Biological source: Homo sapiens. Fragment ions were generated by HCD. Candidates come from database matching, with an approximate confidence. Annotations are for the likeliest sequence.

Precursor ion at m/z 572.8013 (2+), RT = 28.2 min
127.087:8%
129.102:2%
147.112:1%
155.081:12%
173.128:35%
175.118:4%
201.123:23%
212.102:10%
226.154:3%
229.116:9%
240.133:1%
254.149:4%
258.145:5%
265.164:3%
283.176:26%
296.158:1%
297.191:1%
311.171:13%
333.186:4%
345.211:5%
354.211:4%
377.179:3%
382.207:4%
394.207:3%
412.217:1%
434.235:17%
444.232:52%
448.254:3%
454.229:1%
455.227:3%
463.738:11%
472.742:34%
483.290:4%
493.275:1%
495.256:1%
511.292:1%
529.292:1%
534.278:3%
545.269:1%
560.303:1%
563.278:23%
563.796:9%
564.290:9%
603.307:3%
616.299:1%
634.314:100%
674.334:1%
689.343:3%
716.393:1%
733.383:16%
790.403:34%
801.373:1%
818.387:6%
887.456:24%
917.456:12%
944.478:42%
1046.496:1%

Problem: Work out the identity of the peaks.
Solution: {"int. GP-CO": 127.087, "int. GP": 155.081, "a2": 173.128, "y1": 175.118, "b2": 201.123, "int. GPG": 212.102, "b3-H2O": 240.133, "int. PGV": 254.149, "b3": 258.145, "int. GPGV": 311.171, "y3": 333.186, "b5-H2O": 394.207, "b5": 412.217, "y4": 434.235, "y9^2": 444.232, "int. PGVAE": 454.229, "y10-H2O^2": 463.738, "y10^2": 472.742, "b6-H2O": 493.275, "y5-H2O": 545.269, "y5": 563.278, "prec-H2O^2": 563.796, "prec-NH3^2": 564.290, "y6-H2O": 616.299, "y6": 634.314, "y7": 733.383, "y8": 790.403, "y9": 887.456, "y10": 944.478}

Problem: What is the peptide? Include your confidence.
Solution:
#1 SLGPGVAETGTR: 99%

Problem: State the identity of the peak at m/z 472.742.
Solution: That peak, m/z 472.742, is y10^2: the last 10 residues (GPGVAETGTR), charge 2+.

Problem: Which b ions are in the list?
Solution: b2, b3 and b5.